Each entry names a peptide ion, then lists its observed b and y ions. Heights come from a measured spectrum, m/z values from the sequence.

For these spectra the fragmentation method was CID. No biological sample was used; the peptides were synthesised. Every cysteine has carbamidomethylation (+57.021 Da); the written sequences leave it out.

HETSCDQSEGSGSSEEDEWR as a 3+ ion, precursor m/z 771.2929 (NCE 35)
```
  267.109 (9.4%) "b(2)"
  308.113 (3.1%) "b(5)²⁺"
  361.198 (37.5%) "y(2)"
  367.659 (31.2%) "y(5)²⁺"
  368.156 (3.1%) "b(3)"
  429.656 (9.4%) "b(7)²⁺"
  455.188 (12.5%) "b(4)"
  475.696 (6.2%) "y(7)²⁺"
  490.241 (28.1%) "y(3)"
  519.212 (28.1%) "y(8)²⁺"
  537.693 (28.1%) "b(9)²⁺"
  547.723 (9.4%) "y(9)²⁺"
  566.204 (21.9%) "b(10)²⁺"
  591.239 (40.6%) "y(10)²⁺"
  605.268 (43.8%) "y(4)"
  609.720 (34.4%) "b(11)²⁺"
  615.219 (50.0%) "b(5)"
  619.750 (37.5%) "y(11)²⁺"
  638.231 (34.4%) "b(12)²⁺"
  681.747 (93.8%) "b(13)²⁺"
  684.271 (37.5%) "y(12)²⁺"
  725.263 (34.4%) "b(14)²⁺"
  727.787 (75.0%) "y(13)²⁺"
  730.246 (53.1%) "b(6)"
  734.310 (68.8%) "y(5)"
  789.784 (12.5%) "b(15)²⁺"
  791.816 (6.2%) "y(14)²⁺"
  849.330 (15.6%) "y(15)²⁺"
  854.305 (46.9%) "b(16)²⁺"
  858.305 (31.2%) "b(7)"
  863.353 (53.1%) "y(6)"
  911.819 (31.2%) "b(17)²⁺"
  929.345 (9.4%) "y(16)²⁺"
  945.337 (43.8%) "b(8)"
  950.385 (84.4%) "y(7)"
  972.861 (9.4%) "y(17)²⁺"
  976.340 (87.5%) "b(18)²⁺"
  1023.385 (9.4%) "y(18)²⁺"
  1037.417 (43.8%) "y(8)"
  1069.380 (100.0%) "b(19)²⁺"
  1074.379 (50.0%) "b(9)"
  1094.438 (43.8%) "y(9)"
  1131.401 (12.5%) "b(10)"
  1181.471 (21.9%) "y(10)"
  1218.433 (9.4%) "b(11)"
  1238.492 (12.5%) "y(11)"
  1275.454 (12.5%) "b(12)"
  1367.535 (6.2%) "y(12)"
```

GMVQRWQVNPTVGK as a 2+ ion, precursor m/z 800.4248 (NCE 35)
```
  303.203 (8.0%) "y(3)"
  404.250 (3.0%) "y(4)"
  493.255 (2.0%) "b(8)²⁺"
  501.303 (35.0%) "y(5)"
  550.277 (5.0%) "b(9)²⁺"
  572.297 (9.0%) "b(5)"
  592.830 (2.0%) "y(10)²⁺"
  598.803 (6.0%) "b(10)²⁺"
  615.346 (21.0%) "y(6)"
  649.327 (8.0%) "b(11)²⁺"
  656.860 (3.0%) "y(11)²⁺"
  698.861 (8.0%) "b(12)²⁺"
  706.394 (4.0%) "y(12)²⁺"
  714.414 (9.0%) "y(7)"
  727.372 (4.0%) "b(13)²⁺"
  758.377 (8.0%) "b(6)"
  771.914 (3.0%) "y(13)²⁺"
  842.473 (2.0%) "y(8)"
  886.435 (21.0%) "b(7)"
  985.504 (53.0%) "b(8)"
  1028.552 (7.0%) "y(9)"
  1099.547 (100.0%) "b(9)"
  1184.653 (3.0%) "y(10)"
  1196.599 (2.0%) "b(10)"
  1297.647 (14.0%) "b(11)"
  1312.712 (1.0%) "y(11)"
  1396.715 (32.0%) "b(12)"
  1453.737 (8.0%) "b(13)"
```

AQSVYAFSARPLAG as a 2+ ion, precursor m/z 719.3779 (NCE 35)
```
  357.213 (47.0%) "y(4)"
  513.314 (29.0%) "y(5)"
  541.275 (5.0%) "b(10)²⁺"
  584.352 (17.0%) "y(6)"
  589.801 (2.0%) "b(11)²⁺"
  619.830 (2.0%) "y(12)²⁺"
  620.304 (8.0%) "b(6)"
  646.343 (16.0%) "b(12)²⁺"
  671.383 (23.0%) "y(7)"
  681.862 (32.0%) "b(13)²⁺"
  683.859 (2.0%) "y(13)²⁺"
  767.372 (9.0%) "b(7)"
  818.452 (22.0%) "y(8)"
  854.404 (7.0%) "b(8)"
  889.489 (2.0%) "y(9)"
  925.441 (9.0%) "b(9)"
  1081.542 (100.0%) "b(10)"
```

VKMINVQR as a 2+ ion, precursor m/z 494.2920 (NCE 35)
```
  175.119 (2.0%) "y(1)"
  228.171 (15.0%) "b(2)"
  303.178 (4.0%) "y(2)"
  359.211 (9.0%) "b(3)"
  402.246 (4.0%) "y(3)"
  444.758 (27.0%) "y(7)²⁺"
  472.295 (5.0%) "b(4)"
  516.289 (14.0%) "y(4)"
  629.373 (26.0%) "y(5)"
  685.407 (2.0%) "b(6)"
  760.413 (100.0%) "y(6)"
  813.465 (3.0%) "b(7)"
```